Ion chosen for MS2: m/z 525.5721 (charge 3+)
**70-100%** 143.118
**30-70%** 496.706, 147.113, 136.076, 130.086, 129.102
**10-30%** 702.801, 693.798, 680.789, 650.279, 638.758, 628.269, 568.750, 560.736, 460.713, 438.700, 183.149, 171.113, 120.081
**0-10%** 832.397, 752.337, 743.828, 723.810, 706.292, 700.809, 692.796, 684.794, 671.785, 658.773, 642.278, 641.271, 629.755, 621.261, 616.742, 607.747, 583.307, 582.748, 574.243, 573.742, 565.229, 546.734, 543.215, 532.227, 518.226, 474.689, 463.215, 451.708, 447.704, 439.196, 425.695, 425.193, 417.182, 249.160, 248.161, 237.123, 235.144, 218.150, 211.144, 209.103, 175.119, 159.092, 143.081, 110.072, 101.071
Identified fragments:
143.118 a2
136.076 imm(Y)
129.102 y1-H2O
130.086 y1-NH3
147.113 y1
171.113 b2
693.798 y11-H2O++
702.801 y11++
248.161 y2
583.307 y5
101.071 imm(Q)
743.828 y12-NH3++
752.337 y12++
Proposed peptides: {"AVYLQYTDATYTK with a calcium ion in place of two protons (+37.947 Da); the site is not settled": "fairly high"}
From protein: ferroxidase (cp, A0A1S3KL83); Taxon: Salmo salar; Precursor neutral mass: 1573.694 Da

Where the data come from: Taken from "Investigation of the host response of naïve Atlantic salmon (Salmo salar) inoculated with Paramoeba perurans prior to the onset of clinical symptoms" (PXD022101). The sample was taken from Salmo salar. Conditions of this sample: material: blood serum. Digest: trypsin. Spectra were acquired by HCD fragmentation; the instrument was Q Exactive.